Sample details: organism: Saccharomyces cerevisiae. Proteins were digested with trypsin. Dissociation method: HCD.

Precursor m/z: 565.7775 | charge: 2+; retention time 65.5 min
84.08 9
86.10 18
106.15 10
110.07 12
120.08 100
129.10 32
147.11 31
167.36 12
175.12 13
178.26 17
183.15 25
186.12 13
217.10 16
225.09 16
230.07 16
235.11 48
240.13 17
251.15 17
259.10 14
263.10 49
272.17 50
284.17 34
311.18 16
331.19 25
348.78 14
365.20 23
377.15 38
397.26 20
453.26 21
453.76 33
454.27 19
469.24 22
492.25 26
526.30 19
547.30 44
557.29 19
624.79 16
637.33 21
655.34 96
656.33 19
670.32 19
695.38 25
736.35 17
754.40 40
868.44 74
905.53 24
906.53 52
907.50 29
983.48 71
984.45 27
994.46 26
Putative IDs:
1) FDNVEELHK (high)
Formula: C50H75N13O17
Error: +0.1 ppm
Intensity explained: 54%
Bonds covered: 8 of 8
Termini: one end was not made by the enzyme
What each peak is: y1 = 147.11, y2 = 284.17, y3 = 397.26, y4 = 526.30, y5 = 655.34, y6 = 754.40, y7 = 868.44, y8 = 983.48, y8^2 = 492.25, b2 = 263.10, b3 = 377.15, b8 = 984.45, y1-H2O = 129.10, y5-H2O = 637.33, a2 = 235.11, internal-DN = 230.07, internal-LH = 251.15, Imm-K-NH3 = 84.08, Imm-L/I = 86.10, Imm-H = 110.07, Imm-F = 120.08